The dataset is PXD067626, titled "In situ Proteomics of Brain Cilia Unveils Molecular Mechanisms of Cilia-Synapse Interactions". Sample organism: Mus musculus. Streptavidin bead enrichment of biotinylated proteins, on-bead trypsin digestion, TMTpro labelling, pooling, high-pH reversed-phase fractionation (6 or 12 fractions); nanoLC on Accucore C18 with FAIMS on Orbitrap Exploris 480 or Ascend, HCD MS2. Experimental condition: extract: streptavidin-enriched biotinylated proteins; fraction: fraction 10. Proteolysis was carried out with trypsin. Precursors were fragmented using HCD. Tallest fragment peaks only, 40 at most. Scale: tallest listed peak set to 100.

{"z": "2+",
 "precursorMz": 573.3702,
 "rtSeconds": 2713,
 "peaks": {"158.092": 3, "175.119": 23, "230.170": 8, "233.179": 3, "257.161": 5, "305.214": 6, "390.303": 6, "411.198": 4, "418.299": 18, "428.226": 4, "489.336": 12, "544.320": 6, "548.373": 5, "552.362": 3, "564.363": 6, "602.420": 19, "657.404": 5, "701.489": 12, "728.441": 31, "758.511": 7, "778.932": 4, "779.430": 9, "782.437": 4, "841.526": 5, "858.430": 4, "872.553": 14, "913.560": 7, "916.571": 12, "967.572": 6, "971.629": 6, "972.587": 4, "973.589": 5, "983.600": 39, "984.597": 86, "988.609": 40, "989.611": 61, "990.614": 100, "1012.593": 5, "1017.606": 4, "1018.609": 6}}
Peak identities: {"y1": 175.119, "y5": 544.320, "y6": 657.404, "y7": 728.441, "b1": 418.299, "b2": 489.336, "b3": 602.420, "b4": 701.489, "b5": 758.511, "b6": 872.553, "b7": 971.629, "y1-NH3": 158.092, "y2-NH3": 257.161, "y4-NH3": 428.226, "a1": 390.303, "prec-H2O^2": 564.363, "tag ion": 305.214}
Call: [TMTpro]-IAIVGNVR (very strong, 99%)
Modified residues: a TMTpro tag on the N-terminus
Formula: C45[13C]7H93N13[15N]2O13
Bonds covered: 7 of 7
Organism: Mus musculus
Precursor neutral mass: 1144.726 Da
Specificity: one end was not made by the enzyme
Order taken from the database: none